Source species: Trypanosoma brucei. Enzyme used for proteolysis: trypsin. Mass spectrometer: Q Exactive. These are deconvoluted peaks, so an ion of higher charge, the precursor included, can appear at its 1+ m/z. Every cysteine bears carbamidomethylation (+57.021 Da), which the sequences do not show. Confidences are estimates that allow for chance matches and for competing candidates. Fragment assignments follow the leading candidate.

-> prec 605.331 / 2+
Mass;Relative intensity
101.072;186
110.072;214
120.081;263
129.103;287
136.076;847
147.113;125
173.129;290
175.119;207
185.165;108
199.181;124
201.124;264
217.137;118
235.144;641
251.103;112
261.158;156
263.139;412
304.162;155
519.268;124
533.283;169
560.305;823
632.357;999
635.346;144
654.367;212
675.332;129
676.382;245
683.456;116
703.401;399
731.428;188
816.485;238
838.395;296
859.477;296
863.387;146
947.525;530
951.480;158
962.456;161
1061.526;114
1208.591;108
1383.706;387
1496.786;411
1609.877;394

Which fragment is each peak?
y_1-H2O+ 129.103
imm Y 136.076
y_1+ 147.113
a_2+ 235.144
b_2+ 263.139
y_6+ 632.357
y_7+ 703.401
y_8+ 816.485
y_9+ 947.525

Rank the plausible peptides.
YVMLAPSSTLK - 0.99

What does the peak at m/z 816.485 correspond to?
That's y_8+ at m/z 816.485, in other words the last 8 residues (LAPSSTLK), charge 1+.

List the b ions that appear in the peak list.
b2.